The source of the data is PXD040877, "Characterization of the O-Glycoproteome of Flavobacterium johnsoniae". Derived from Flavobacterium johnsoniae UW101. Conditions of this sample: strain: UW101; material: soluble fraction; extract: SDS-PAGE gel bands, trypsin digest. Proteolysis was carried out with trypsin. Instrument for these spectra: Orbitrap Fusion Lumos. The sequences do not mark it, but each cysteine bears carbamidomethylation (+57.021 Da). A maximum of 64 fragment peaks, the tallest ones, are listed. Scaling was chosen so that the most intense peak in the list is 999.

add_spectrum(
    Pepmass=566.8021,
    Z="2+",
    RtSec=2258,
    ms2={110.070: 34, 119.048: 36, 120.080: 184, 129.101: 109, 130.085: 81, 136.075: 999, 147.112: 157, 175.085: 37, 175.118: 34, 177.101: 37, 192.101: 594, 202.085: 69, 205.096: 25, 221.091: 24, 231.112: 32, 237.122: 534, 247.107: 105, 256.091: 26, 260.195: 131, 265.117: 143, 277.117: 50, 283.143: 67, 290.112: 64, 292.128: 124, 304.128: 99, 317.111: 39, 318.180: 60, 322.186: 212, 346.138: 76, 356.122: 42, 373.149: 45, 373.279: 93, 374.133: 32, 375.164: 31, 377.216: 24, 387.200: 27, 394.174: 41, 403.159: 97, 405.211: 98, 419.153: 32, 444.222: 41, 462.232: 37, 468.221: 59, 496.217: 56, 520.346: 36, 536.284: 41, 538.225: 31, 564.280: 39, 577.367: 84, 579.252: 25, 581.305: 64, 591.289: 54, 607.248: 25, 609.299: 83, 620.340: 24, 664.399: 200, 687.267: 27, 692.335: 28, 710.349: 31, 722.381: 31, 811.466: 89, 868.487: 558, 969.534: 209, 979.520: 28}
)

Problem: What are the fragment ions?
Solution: 120.080 = imm. F; 129.101 = y1-H2O; 130.085 = y1-NH3; 136.075 = imm. Y; 147.112 = y1; 177.101 = internal GF-CO; 205.096 = internal GF; 237.122 = a2; 247.107 = b2-H2O; 260.195 = y2; 265.117 = b2; 292.128 = internal GFS; 304.128 = b3-H2O; 318.180 = internal GFL; 373.279 = y3; 405.211 = internal SGFL; 520.346 = y4; 538.225 = b5-H2O; 577.367 = y5; 664.399 = y6; 811.466 = y7; 868.487 = y8; 969.534 = y9

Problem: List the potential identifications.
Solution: YTGFSGFLIK (99%)

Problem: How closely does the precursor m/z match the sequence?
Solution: The m/z calculates to 566.8055, so the error is -6.0 ppm.

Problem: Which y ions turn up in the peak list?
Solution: y1, y2, y3, y4, y5, y6, y7, y8 and y9.